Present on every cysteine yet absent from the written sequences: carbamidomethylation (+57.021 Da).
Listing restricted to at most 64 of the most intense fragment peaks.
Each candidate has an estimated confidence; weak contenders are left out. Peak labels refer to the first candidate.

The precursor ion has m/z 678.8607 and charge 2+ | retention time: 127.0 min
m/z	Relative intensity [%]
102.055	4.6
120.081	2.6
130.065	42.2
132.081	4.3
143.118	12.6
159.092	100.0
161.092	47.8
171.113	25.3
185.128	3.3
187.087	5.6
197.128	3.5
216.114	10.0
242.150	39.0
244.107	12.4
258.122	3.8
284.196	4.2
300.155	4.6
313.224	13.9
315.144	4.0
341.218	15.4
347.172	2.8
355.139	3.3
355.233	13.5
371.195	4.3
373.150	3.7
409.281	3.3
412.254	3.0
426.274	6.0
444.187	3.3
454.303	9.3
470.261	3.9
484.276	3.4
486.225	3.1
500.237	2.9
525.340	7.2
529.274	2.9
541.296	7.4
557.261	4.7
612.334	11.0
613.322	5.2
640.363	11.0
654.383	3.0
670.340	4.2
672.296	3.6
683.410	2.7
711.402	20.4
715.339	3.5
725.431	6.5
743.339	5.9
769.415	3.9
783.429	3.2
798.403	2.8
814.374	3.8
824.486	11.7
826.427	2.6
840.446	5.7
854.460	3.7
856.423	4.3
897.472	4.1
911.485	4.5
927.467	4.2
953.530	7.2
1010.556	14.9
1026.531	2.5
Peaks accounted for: 161.092: y2 | 347.172: y3 | 171.113: b2 | 242.150: b3 | 341.218: b4 | 454.303: b5 | 525.340: b6 | 640.363: b7 | 711.402: b8 | 824.486: b9 | 953.530: b10 | 1010.556: b11 | 814.374: y8-18 | 143.118: a2 | 313.224: a4 | 683.410: a8 | 185.128: internal-LA | 216.114: internal-GW-28 | 244.107: internal-GW | 258.122: internal-WA | 284.196: internal-AVL | 300.155: internal-LAD | 315.144: internal-GWA | 355.139: internal-EGW-18 | 355.233: internal-AAVL | 371.195: internal-LADA | 373.150: internal-EGW | 444.187: internal-EGWA | 102.055: imm E | 159.092: imm W
Call: VAAVLADALEGWAA
Confidence: 0.99
Molecular formula: C62H97N15O19 | Mass error: -1.2 ppm | Matched intensity: 70% | Cleavages seen: 11 of 13 | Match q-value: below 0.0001 | Neutral mass: 1355.707 Da

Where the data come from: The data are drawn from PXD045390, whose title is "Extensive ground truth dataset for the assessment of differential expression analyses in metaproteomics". Digestion was done with trypsin. Instrument used: Orbitrap Exploris 480. Fragmentation used: HCD.